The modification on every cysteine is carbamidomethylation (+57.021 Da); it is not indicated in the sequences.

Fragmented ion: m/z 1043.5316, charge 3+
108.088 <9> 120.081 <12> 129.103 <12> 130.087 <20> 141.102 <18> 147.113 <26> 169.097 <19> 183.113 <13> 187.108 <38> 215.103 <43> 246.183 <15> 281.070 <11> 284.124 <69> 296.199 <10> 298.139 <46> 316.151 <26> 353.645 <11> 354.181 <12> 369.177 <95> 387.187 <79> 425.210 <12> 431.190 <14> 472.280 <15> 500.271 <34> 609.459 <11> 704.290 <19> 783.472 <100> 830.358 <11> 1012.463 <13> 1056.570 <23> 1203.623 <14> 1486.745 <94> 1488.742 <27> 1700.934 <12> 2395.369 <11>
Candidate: DVTAIAGPSSEGMLVTLPADFSADPANAALVK
Confidence: 90%
Modified residues: none | Chemical formula: C137H222N34O47S | Monoisotopic mass: 3127.5747 Da | Mass error: -0.6 ppm | Backbone bonds with an ion: 9 of 31 | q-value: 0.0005 | Order not fixed by the main ion series: D1-V2, A6-L17, P18-F21, S22-D24, P25-L30
Explained peaks: {"Imm-F": 120.08, "y1-H2O": 129.10, "y1-NH3": 130.09, "internal-PA-CO": 141.10, "y1": 147.11, "internal-PA": 169.10, "a2": 187.11, "b2": 215.10, "y2": 246.18, "internal-PAD": 284.12, "b3-H2O": 298.14, "b3": 316.15, "b4-H2O": 369.18, "b4": 387.19, "internal-PADF": 431.19, "a5": 472.28, "b5": 500.27, "y8": 783.47, "y11": 1056.57, "y15": 1486.75}

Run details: The sample was taken from Cupriavidus necator H16. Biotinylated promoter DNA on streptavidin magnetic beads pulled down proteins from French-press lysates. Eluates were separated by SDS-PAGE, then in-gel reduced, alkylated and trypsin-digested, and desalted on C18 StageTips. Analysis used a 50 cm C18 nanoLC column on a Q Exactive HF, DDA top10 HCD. Sample conditions: strain: Re2058/pCB113 (derived from H16); material: promoter pull-down eluate from crude protein extract; medium: mineral salts medium with canola oil and urea; treatment: promoter DNA pull-down. The digestion used trypsin. Acquired on Q Exactive HF. Fragment m/z values are singly charged equivalents where a charge could be assigned, and as recorded otherwise.